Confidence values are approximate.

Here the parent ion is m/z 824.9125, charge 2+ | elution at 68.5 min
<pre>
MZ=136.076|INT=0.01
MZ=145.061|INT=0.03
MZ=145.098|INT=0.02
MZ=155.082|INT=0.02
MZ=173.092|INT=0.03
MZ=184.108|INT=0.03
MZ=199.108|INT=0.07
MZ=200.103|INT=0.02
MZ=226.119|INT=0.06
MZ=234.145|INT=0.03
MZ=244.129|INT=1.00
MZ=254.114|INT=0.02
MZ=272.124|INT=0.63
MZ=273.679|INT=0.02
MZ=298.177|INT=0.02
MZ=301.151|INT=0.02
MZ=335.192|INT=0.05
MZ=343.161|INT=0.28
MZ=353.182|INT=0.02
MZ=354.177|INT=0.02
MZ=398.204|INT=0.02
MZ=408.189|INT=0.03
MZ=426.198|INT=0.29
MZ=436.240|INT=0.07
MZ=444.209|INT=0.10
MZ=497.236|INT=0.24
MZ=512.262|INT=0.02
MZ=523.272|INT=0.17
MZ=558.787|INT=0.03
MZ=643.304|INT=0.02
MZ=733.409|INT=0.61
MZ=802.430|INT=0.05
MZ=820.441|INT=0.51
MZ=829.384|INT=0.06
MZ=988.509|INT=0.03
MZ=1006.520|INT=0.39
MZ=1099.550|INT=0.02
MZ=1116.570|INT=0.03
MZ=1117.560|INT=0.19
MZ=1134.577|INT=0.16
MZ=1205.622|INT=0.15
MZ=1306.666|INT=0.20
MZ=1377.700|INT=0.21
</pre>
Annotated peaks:
234.145,y2
335.192,y3
436.240,y4
523.272,y5
733.409,y7
820.441,y8
1006.520,y9
1134.577,y10
1205.622,y11
1306.666,y12
1377.700,y13
272.124,b2
343.161,b3
444.209,b4
643.304,b6
829.384,b7
802.430,y8-H2O
988.509,y9-H2O
1116.570,y10-H2O
1117.560,y10-NH3
558.787,y10-H2O²⁺
254.114,b2-H2O
426.198,b4-H2O
497.236,b5-H2O
145.061,a1
244.129,a2
145.098,int(AT-CO)
155.082,int(AT-H2O)
173.092,int(AT)
200.103,int(AQ)
298.177,int(SPL)
301.151,int(TAQ)
Peptide matches:
- (cam)-DVATAQWSPLSTTSK - likely
- D(cam)VATAQWSPLSTTSK - unlikely
Neutral mass: 1647.810 Da

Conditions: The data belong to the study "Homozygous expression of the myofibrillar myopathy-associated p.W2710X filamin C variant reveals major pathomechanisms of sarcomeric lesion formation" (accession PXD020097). The sample under study is from Mus musculus. Conditions of this sample: material: soleus muscle fiber sarcoplasm, laser-microdissected; extract: tryptic digest. The peptides result from digestion with trypsin. Data acquired on Q Exactive.